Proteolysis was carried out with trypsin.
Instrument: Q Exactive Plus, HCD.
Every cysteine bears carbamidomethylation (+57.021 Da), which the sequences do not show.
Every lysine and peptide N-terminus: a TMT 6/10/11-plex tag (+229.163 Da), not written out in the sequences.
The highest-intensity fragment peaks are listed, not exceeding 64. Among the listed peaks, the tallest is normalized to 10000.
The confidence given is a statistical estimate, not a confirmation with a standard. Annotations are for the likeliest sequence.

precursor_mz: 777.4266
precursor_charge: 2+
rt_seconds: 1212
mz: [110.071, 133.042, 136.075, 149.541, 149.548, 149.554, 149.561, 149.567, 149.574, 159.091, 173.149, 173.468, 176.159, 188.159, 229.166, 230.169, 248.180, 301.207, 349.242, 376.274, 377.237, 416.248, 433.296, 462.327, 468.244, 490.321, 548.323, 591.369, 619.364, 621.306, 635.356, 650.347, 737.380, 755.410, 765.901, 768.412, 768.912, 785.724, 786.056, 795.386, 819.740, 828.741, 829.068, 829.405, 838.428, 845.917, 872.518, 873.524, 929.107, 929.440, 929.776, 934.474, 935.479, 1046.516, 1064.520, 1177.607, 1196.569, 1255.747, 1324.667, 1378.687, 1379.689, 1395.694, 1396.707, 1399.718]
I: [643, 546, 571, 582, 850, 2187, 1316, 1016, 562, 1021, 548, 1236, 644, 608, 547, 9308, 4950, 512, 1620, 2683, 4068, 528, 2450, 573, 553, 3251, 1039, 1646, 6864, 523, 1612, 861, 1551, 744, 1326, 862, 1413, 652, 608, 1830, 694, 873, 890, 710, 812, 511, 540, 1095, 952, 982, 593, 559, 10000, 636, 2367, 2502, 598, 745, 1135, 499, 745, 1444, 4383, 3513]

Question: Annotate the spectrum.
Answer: 376.274 is y1 +K, 650.347 is y3 +CN, 737.380 is y4 +S, 838.428 is y5 +T, 935.479 is y6 +P, 468.244 is y6^2+, 1177.607 is y8 +LE, 377.237 is b1 +F, 490.321 is b2 +L, 619.364 is b3 +E, 1064.520 is b7, 1046.516 is b7-H2O, 349.242 is a1, 462.327 is a2, 591.369 is a3, 768.412 is precursor-H2O^2+, 768.912 is precursor-NH3^2+, 133.042 is imm C(cam), 230.169 is intact tag

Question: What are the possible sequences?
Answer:
  FLEPTSCNK | 90%

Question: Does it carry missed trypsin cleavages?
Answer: None were missed.

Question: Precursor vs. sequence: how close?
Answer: Compared with the calculated m/z (777.4235), the error amounts to +3.9 ppm.

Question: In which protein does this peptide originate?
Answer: mevalonate kinase (CTHT_0065480, G0SG90, Chaetomium thermophilum), residues 447 to 455.